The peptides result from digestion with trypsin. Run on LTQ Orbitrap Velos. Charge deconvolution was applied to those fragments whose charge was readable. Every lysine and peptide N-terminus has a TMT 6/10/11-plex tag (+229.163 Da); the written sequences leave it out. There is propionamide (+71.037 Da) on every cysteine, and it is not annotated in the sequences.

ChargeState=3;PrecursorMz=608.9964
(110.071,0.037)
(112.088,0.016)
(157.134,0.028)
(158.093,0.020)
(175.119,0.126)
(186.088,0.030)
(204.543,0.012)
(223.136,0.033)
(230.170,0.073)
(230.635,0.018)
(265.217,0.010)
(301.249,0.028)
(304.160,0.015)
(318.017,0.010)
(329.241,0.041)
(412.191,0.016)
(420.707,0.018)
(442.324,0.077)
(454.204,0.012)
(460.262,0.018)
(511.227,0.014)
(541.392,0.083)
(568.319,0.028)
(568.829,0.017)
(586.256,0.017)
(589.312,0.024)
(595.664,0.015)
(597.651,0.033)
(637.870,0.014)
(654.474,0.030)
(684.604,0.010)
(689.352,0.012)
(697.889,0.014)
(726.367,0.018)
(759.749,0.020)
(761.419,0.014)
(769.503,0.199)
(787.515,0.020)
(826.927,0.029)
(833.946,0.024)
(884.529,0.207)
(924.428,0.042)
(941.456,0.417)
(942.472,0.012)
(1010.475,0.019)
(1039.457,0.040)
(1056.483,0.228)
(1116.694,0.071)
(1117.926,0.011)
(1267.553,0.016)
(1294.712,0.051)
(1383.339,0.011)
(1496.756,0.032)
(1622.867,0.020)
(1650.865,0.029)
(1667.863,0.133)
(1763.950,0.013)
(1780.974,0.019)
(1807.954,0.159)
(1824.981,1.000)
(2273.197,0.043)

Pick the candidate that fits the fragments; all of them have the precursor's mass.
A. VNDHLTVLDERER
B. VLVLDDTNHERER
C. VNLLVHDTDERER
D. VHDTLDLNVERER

B, sequence VLVLDDTNHERER. The number of matched b and y ions is 9 for A, 19 for B, 9 for C and 9 for D.

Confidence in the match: very high, 99%
Fragment matches: 1824.981 p+, 941.456 y7+, 1056.483 y8+, 884.529 b6+, 769.503 b5+, 175.119 y1+, 541.392 b3+, 442.324 b2+, 230.170 whole tag, 924.428 y7-NH3+, 329.241 b1+, 1039.457 y8-NH3+, 110.071 Imm-H, 1496.756 y12+, 654.474 b4+, 1650.865 b12+, 301.249 a1+, 589.312 y4+, 1622.867 a12+, 158.093 y1-NH3+, 420.707 y6++, 230.635 y3++, 460.262 y3+, 726.367 y5+, 586.256 y9++, 112.088 Imm-R-NH3, 1267.553 y10-NH3+, 412.191 y6-NH3++, 304.160 y2+, 761.419 b11++